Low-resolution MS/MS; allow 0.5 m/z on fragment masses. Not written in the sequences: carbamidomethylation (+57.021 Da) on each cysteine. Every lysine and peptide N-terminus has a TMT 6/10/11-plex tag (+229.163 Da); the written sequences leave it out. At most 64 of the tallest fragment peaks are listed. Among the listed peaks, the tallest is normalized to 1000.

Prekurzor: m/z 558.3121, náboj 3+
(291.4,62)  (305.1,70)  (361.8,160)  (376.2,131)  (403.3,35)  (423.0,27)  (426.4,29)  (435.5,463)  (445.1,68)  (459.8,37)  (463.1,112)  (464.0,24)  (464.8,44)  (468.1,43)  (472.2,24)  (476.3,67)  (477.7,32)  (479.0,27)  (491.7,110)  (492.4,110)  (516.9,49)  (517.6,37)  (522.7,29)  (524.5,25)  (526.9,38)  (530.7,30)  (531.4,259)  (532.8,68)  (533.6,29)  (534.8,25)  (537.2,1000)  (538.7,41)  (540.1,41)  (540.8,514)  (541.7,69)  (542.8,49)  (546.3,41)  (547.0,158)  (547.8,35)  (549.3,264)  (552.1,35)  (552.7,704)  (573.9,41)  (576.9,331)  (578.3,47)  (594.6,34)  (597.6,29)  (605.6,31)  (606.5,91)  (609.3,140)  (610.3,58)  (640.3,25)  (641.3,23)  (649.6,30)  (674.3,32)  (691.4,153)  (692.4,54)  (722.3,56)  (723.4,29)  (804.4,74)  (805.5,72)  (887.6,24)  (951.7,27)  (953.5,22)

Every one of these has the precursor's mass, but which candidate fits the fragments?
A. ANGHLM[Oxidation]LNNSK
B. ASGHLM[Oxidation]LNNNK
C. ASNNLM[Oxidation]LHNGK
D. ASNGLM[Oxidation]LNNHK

Best fit: A
Matching the b and y ions to the spectrum gives 18 for A, 5 for B, 3 for C and 2 for D.

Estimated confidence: 0.99
Ions assigned: 376.2: y1+, 463.1: y2+, 691.4: y4+, 804.4: y5+, 476.3: y6++, 532.8: y7++, 472.2: b3+, 609.3: b4+, 722.3: b5+, 361.8: b5++, 435.5: b6++, 491.7: b7++, 549.3: b8++, 464.0: y2+ M+1, 610.3: b4+ M+1, 692.4: y4+ M+1, 723.4: b5+ M+1